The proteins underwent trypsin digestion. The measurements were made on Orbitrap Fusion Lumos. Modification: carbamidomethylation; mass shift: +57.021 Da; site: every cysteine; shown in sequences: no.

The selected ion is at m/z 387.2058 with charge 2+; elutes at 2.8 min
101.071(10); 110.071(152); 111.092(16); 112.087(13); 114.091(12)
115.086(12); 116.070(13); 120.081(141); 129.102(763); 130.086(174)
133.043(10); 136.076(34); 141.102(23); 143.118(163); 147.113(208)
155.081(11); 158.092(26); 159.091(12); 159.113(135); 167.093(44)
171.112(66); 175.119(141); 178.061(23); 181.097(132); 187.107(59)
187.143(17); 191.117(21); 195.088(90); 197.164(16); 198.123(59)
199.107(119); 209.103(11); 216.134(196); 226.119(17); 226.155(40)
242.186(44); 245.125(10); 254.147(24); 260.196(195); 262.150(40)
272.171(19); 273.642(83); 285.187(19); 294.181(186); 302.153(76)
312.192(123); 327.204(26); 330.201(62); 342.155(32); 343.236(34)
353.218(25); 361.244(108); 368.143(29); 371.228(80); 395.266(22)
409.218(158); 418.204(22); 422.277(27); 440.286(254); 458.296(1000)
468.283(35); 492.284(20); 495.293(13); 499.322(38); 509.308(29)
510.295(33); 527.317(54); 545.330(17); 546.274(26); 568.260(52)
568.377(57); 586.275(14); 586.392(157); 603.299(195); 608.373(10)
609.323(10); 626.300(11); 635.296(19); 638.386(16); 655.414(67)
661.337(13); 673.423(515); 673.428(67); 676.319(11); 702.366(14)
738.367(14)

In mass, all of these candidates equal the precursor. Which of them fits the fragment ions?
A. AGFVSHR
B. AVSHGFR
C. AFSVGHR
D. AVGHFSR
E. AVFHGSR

D - AVGHFSR.

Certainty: very strong, 99%
Assigned peaks: [(110.07, "imm H"), (112.09, "imm R-17"), (120.08, "imm F"), (143.12, "a2"), (158.09, "y1-17"), (171.11, "b2"), (175.12, "y1"), (245.13, "y2-17"), (262.15, "y2"), (273.64, "y4^2"), (302.15, "y5^2"), (409.22, "y3"), (546.27, "y4"), (586.28, "y5-17"), (603.30, "y5"), (702.37, "y6")]